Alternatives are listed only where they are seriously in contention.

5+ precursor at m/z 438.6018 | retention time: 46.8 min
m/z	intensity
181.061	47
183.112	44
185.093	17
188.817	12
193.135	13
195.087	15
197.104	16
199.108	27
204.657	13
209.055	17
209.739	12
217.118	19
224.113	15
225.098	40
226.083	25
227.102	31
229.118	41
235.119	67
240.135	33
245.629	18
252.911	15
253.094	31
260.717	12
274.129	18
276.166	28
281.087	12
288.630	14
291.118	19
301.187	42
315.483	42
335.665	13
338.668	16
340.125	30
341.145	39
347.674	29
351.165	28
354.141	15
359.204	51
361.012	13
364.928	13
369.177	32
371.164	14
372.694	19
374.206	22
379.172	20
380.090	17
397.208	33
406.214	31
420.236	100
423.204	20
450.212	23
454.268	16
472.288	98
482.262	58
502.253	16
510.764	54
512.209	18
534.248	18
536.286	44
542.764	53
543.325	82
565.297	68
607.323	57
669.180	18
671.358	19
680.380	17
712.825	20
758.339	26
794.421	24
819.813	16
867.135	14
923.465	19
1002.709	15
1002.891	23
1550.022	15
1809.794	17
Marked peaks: 276.166 y2, 423.204 y3, 536.286 y4, 607.323 y5, 372.694 y6²⁺, 542.764 y9²⁺, 359.204 y3-CH4SO, 472.288 y4-CH4SO, 543.325 y5-CH4SO, 680.380 y6-CH4SO, 794.421 y7-CH4SO, 923.465 y8-CH4SO, 510.764 y9-CH4SO²⁺, 534.248 y9-NH3²⁺, 225.098 b2-H2O, 226.083 b2-NH3, 354.141 b3-H2O, 512.209 b5-H2O
Ranking:
* QNETGHVSHDPENHALM[+15.9949]TR (prob. 0.90)
PTMs: oxidation on M17; Matched intensity: 32%; Neutral mass: 2187.973 Da; Order taken from the database: Q1-D10, P11-N13, T18-R19

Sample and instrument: The sample under study is from Chlorobaculum tepidum TLS. Sample conditions: material: whole cell lysate; time: 40 hours post incubation. The peptides result from digestion with trypsin. Fragmentation was done with HCD.